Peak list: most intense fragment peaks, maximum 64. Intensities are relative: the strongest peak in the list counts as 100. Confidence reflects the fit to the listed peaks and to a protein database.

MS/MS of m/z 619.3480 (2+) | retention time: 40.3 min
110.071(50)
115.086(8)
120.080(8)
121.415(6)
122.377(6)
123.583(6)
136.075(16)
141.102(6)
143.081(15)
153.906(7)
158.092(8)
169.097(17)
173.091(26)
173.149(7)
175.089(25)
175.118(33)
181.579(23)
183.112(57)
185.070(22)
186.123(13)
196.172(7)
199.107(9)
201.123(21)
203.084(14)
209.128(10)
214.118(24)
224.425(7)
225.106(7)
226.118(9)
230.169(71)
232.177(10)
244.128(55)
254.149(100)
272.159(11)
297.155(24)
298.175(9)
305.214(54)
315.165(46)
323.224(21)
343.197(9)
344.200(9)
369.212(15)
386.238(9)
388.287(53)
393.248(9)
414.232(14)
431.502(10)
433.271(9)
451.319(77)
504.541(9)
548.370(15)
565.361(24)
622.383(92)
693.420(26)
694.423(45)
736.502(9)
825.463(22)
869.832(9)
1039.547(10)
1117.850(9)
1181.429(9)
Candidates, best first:
1. VTAAAMAGNK(tmtpro) - 99%
Modifications: a TMTpro tag on K10; Formula: C46[13C]7H93N13[15N]2O16S; Calculated monoisotopic mass: 1236.6821 Da; Precursor error: -0.5 ppm; Share of listed intensity explained: 46%; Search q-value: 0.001; Neutral mass: 1236.681 Da
Ions assigned:
- 254.149: b3-H2O
- 622.383: y3
- 451.319: y1
- 183.112: b2-H2O
- 244.128: int. TAA
- 305.214: intact tag
- 315.165: int. TAAA
- 693.420: y4
- 214.118: int. AAA
- 565.361: y2
- 201.123: b2
- 414.232: b5
- 272.159: b3
- 226.118: int. TAA-H2O
- 343.197: b4
- 386.238: a5

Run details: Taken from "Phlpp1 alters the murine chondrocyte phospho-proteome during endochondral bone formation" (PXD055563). This sample is of Mus musculus origin. Sample details: material: chondrocytes; extract: total protein (unenriched); fraction: 12. The peptides come from proteins digested with trypsin. Spectra from Orbitrap Fusion Lumos.